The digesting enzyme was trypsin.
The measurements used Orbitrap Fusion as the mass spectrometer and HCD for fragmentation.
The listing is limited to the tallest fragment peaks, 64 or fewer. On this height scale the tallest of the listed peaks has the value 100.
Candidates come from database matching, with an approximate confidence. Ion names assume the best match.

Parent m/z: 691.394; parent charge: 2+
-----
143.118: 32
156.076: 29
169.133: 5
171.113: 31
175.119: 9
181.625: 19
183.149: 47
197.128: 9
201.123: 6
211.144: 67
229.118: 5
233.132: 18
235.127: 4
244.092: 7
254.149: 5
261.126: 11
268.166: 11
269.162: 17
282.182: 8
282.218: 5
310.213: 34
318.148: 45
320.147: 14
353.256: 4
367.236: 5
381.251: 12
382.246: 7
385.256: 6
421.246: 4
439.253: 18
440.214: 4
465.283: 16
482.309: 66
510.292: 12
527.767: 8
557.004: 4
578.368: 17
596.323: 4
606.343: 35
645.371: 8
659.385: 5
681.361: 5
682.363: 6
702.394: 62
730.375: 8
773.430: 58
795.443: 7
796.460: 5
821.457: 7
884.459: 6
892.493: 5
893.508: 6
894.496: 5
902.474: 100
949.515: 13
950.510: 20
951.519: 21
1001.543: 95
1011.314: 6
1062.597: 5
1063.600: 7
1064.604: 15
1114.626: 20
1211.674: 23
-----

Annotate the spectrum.
175.119 y1 +R, 385.256 y3 +PL, 482.309 y4 +P, 645.371 y5 +Y, 702.394 y6 +G, 773.430 y7 +A, 902.474 y8 +E, 1001.543 y9 +V, 1114.626 y10 +L, 1211.674 y11 +P, 606.343 y11++, 171.113 b2 +VA, 268.166 b3 +P, 381.251 b4 +L, 465.283 y4-NH3, 884.459 y8-H2O, 143.118 a2, 353.256 a4, 183.149 internal PL-CO, 201.123 internal VE-CO, 211.144 internal PL, 229.118 internal VE, 282.182 internal APL, 310.213 internal PLV, 439.253 internal PLVE, 510.292 internal PLVEA

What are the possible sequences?
VAPLVEAGYPPLR, probability 0.99

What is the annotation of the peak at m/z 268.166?
What appears at m/z 268.166 is b3, namely the first 3 residues (VAP), charge 1+.